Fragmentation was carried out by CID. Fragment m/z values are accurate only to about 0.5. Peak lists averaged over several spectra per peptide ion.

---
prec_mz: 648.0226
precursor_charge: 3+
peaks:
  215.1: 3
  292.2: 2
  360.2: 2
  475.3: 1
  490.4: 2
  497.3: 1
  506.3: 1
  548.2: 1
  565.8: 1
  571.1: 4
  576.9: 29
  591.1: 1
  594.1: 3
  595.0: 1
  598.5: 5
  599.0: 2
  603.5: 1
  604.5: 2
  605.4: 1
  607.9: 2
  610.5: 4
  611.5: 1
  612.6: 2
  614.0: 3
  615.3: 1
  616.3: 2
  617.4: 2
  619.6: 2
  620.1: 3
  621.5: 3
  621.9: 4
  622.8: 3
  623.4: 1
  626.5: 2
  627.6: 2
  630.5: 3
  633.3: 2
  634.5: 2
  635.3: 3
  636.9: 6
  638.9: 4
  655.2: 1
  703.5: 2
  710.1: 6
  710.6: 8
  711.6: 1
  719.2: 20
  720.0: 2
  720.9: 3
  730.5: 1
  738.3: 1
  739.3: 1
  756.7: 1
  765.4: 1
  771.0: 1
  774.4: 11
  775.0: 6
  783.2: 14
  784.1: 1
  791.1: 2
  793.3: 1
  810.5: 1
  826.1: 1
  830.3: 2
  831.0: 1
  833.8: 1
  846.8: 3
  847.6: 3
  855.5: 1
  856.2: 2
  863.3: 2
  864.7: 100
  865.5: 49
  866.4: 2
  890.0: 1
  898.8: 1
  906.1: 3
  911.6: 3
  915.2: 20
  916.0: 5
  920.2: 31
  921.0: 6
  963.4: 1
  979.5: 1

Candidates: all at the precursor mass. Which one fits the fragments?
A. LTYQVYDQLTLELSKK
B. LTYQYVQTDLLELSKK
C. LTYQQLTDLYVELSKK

The answer is C. Matched b and y ions per candidate: 10 for A, 11 for B and 18 for C.

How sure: confident
Fragment matches:
y10^2	598.5
y12^2	719.2
y13^2	783.2
y14^2	864.7
y14^3	576.9
y15^2	915.2
b2	215.1
b5-18	616.3
y13-17^2 or y13-18^2	774.4